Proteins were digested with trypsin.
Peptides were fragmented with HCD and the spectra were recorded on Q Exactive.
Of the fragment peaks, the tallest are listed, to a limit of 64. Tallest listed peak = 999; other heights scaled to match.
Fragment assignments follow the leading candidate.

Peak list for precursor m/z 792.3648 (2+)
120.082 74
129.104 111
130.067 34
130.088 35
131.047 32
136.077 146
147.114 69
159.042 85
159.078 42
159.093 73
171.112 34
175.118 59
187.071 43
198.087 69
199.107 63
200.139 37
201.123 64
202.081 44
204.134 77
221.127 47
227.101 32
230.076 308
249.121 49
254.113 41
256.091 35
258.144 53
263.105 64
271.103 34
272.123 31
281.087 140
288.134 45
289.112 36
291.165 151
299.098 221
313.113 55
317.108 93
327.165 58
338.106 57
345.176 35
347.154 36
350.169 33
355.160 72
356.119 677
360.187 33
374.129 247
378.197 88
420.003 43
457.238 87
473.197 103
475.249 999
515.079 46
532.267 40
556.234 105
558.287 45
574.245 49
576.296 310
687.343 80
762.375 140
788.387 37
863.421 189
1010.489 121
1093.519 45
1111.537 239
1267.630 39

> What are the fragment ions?
* 147.114 = y1 +K
* 204.134 = y2 +G
* 291.165 = y3 +S
* 378.197 = y4 +S
* 475.249 = y5 +P
* 576.296 = y6 +T
* 762.375 = y7 +W
* 863.421 = y8 +T
* 1010.489 = y9 +F
* 1111.537 = y10 +T
* 1267.630 = y12 +GV
* 159.042 = b1 +(carb)-D
* 230.076 = b2 +A
* 317.108 = b3 +S
* 374.129 = b4 +G
* 473.197 = b5 +V
* 574.245 = b6 +T
* 130.088 = y1-NH3
* 360.187 = y4-H2O
* 457.238 = y5-H2O
* 558.287 = y6-H2O
* 1093.519 = y10-H2O
* 299.098 = b3-H2O
* 356.119 = b4-H2O
* 556.234 = b6-H2O
* 131.047 = a1
* 202.081 = a2
* 289.112 = a3
* 171.112 = int TP-CO
* 199.107 = int TP
* 201.123 = int VT
* 221.127 = int TF-CO
* 249.121 = int TF
* 254.113 = int PSS-H2O
* 258.144 = int GVT
* 272.123 = int PSS
* 288.134 = int TW
* 345.176 = int SGVT
* 350.169 = int TFT
* 120.082 = imm. F
* 159.093 = imm. W

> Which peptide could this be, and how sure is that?
(carb)-DASGVTFTWTPSSGK, probable, 90%

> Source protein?
Immunoglobulin heavy constant alpha 1 (IGHA1, P01876, Homo sapiens), residues 154 to 168.

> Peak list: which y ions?
y1, y2, y3, y4, y5, y6, y7, y8, y9, y10 and y12.

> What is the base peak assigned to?
It is y5 at m/z 475.249: the last 5 residues (PSSGK), charge 1+.

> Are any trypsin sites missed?
No, none.